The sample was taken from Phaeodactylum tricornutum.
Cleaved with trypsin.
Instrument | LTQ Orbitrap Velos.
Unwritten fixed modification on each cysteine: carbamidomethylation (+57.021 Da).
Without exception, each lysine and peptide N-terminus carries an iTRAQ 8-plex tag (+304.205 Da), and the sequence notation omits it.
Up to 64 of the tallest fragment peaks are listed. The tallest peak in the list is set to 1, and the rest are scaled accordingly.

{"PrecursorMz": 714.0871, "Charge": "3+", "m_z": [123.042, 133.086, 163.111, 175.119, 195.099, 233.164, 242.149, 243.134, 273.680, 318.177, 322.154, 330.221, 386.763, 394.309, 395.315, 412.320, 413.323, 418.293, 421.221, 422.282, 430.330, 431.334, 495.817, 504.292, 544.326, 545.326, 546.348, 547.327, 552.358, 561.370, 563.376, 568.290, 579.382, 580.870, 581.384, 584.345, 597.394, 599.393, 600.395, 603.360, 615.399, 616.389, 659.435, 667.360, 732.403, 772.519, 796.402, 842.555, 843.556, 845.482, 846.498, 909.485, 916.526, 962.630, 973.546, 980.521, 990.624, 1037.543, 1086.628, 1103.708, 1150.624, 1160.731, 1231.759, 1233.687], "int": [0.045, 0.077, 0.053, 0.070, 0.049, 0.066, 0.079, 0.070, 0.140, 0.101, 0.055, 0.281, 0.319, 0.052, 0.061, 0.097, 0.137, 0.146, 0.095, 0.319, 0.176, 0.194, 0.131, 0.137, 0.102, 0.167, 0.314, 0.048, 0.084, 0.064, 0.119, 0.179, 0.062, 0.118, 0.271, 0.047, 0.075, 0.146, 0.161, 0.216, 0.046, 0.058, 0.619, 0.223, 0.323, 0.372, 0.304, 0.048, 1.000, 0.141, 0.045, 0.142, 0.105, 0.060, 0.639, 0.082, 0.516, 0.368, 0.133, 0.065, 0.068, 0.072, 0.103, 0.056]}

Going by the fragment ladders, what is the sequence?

With m/z 714.0871 and charge 3+, the precursor has a neutral mass of 2139.239 Da.

Reading from the C-terminal end, the y series starts at water plus a proton (19.018):
y1 175.119: +156.101 = R
y2 322.154: +147.035 = M(+15.99)
y3 421.221: +99.067 = V
y4 568.290: +147.069 = F
y5 667.360: +99.070 = V
y6 796.402: +129.042 = E
y7 909.485: +113.083 = L/I
y8 980.521: +71.036 = A
y9 1037.543: +57.022 = G
y10 1150.624: +113.081 = L/I
Intact peptide (MH+) less the final y ion: 989.62 = residues not identified by this step

b series, read from the N-terminus, beginning at a proton (1.007):
b1 418.293: +417.286 = L/I with the terminal +304.21
b2 546.348: +128.055 = Q
b3 659.435: +113.087 = L/I
b4 772.519: +113.084 = L/I
b5 843.556: +71.037 = A
b6 990.624: +147.068 = F
b7 1103.708: +113.084 = L/I
b8 1160.731: +57.023 = G
b9 1231.759: +71.028 = A

The matching sequence is LQLLAFIGALEVFVM[Oxidation]R, which has a calculated mass of 2139.243 Da. The mass differences alone cannot distinguish L from I.

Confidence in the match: almost certain, 99%
Labelled peaks:
175.119  y1
322.154  y2
421.221  y3
568.290  y4
667.360  y5
796.402  y6
909.485  y7
980.521  y8
1037.543  y9
1150.624  y10
418.293  b1
546.348  b2
659.435  b3
772.519  b4
843.556  b5
990.624  b6
1103.708  b7
1160.731  b8
1231.759  b9
504.292  y4-CH4SO
603.360  y5-CH4SO
845.482  y7-CH4SO
916.526  y8-CH4SO
973.546  y9-CH4SO
1086.628  y10-CH4SO
1233.687  y11-CH4SO
732.403  y13-H2O^2
962.630  a6
242.149  int(QL)
243.134  int(LE)
318.177  int(FIG)